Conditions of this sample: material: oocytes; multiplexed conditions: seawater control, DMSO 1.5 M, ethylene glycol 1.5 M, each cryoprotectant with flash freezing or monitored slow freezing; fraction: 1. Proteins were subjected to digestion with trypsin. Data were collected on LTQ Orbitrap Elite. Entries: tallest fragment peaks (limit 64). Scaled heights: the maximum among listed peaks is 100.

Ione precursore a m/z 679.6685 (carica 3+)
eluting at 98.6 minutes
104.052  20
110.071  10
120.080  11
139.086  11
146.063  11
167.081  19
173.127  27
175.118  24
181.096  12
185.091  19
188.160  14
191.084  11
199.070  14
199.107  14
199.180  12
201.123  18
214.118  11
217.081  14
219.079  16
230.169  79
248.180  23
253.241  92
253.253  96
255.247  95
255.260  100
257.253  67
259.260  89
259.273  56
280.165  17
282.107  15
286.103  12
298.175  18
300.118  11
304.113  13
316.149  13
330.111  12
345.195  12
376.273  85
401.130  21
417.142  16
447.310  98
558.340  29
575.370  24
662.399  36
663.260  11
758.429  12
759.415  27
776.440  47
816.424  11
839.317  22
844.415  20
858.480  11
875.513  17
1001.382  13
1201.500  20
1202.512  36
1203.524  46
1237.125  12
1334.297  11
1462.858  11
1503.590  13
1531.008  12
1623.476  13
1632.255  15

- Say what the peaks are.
  376.273 y(1), 447.310 y(2), 575.370 y(3), 662.399 y(4), 776.440 y(5), 875.513 y(6), 219.079 b(2), 663.260 b(6), 558.340 y(3)-NH3, 758.429 y(5)-H2O, 759.415 y(5)-NH3, 858.480 y(6)-NH3, 330.111 b(3)-H2O, 417.142 b(4)-H2O, 191.084 a(2), 280.165 internal-PSL-H2O, 282.107 internal-SDP-H2O, 286.103 internal-SES-H2O, 298.175 internal-PSL, 300.118 internal-SDP, 304.113 internal-SES, 316.149 internal-SLD, 104.052 immonium M, 230.169 intact tag

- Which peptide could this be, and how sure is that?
    MSESLDSDPSLVNSQAK(tmt) (secure, 99%)